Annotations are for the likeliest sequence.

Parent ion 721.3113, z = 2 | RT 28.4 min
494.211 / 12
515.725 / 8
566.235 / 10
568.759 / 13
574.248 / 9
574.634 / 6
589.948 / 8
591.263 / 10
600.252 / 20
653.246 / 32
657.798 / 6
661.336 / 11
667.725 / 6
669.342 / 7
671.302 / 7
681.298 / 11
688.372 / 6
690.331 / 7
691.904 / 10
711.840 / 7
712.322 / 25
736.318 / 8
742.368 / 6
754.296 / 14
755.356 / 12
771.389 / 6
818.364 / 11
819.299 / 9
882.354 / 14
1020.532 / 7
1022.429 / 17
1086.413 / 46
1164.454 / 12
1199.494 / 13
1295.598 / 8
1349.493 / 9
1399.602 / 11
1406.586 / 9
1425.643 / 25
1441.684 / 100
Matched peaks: 653.246 y5 | 754.296 y6 | 882.354 y7 | 1086.413 y9 | 1199.494 y10 | 600.252 y10++ | 671.302 b6-NH3
Proposed sequence: EILGM(ox)QTSEM(ox)DR, probability 99%
Modifications: oxidation on M5 and oxidation on M10
Molecular formula: C56H96N16O24S2
Calculated monoisotopic mass: 1440.6225 Da
Share of listed intensity explained: 26%
Backbone bonds with an ion: 5 of 11
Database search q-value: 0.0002
Source protein: Sickle tail protein homolog (KIAA1217, Q5T5P2)
Protein positions: 77-88

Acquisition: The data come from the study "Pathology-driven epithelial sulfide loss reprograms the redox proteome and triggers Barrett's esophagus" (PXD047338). The sample was prepared from Homo sapiens. Recorded for this sample: material: esophageal biopsy. For digestion, trypsin was used. Acquisition was done on timsTOF Pro 2.